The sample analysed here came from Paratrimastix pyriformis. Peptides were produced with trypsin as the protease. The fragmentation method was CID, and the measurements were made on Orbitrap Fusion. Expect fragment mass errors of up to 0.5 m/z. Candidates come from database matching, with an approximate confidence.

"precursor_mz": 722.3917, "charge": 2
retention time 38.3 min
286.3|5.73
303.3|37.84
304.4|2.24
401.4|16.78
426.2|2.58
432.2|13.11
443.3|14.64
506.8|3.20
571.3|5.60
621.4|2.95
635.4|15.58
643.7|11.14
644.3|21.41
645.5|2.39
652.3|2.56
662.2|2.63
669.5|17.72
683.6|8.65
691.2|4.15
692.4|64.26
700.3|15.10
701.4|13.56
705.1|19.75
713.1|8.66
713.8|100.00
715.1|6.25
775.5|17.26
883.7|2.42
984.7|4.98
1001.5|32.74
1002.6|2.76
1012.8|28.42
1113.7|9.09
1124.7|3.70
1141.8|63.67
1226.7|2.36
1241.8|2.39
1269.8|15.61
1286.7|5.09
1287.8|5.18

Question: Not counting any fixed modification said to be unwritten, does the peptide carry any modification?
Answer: Yes. On the peptide: a TMT 6/10/11-plex tag on the N-terminus.

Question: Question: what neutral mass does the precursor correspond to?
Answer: 1442.769 Da, calculated as (m/z − 1.00728) × 2.

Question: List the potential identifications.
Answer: (+229.16)-GRPELTEEQR (prob. 99%)

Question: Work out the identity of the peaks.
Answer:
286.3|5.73 y2-NH3
303.3|37.84 y2
304.4|2.24 ?
401.4|16.78 ?
426.2|2.58 b2-NH3
432.2|13.11 y3
443.3|14.64 b2
506.8|3.20 b7^2
571.3|5.60 ?
621.4|2.95 ?
635.4|15.58 b9^2
643.7|11.14 ?
644.3|21.41 y5-H2O
645.5|2.39 y5-H2O M+1
652.3|2.56 b4-NH3
662.2|2.63 ?
669.5|17.72 b4
683.6|8.65 ?
691.2|4.15 ?
692.4|64.26 ?
700.3|15.10 ?
701.4|13.56 ?
705.1|19.75 ?
713.1|8.66 ?
713.8|100.00 precursor-H2O^2
715.1|6.25 ?
775.5|17.26 y6
883.7|2.42 b6
984.7|4.98 ?
1001.5|32.74 y8
1002.6|2.76 y8 M+1
1012.8|28.42 b7
1113.7|9.09 a8
1124.7|3.70 b8-NH3
1141.8|63.67 b8
1226.7|2.36 ?
1241.8|2.39 a9
1269.8|15.61 b9
1286.7|5.09 ?
1287.8|5.18 ?

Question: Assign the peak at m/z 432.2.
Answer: What appears at m/z 432.2 is y3, namely the last 3 residues (EQR), charge 1+.